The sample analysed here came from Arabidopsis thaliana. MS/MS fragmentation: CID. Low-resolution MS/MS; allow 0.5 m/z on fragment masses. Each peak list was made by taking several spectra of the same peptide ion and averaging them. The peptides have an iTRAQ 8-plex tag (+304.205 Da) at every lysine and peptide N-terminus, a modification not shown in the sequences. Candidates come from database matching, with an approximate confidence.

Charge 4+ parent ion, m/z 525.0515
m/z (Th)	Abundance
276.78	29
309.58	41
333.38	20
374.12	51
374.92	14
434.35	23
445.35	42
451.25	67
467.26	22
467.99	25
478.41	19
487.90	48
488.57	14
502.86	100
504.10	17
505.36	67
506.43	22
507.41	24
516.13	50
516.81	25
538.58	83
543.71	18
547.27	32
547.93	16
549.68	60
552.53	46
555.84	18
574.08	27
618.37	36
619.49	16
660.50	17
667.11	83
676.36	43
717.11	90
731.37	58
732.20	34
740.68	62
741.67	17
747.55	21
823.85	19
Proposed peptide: EAIEWAWELLTK
P(correct): 99%
Close rivals: none
Chemical formula: C85[13C]14H153N21[15N]2O26
Cleavages seen: 9 of 11
From protein: Alanine--tRNA ligase (ALATS, P36428)
Protein positions: 167-178
Peak labels:
ion	m/z
y2++	276.78
y3++	333.38
b1	434.35
y1	451.25
b6++	502.86
b2	505.36
b2 isotope	506.43
y6++	547.27
y2	552.53
y7-H2O++	574.08
b3	618.37
b3 isotope	619.49
b8++	660.50
y8++	676.36
b9++	717.11
y9++	740.68
b4	747.55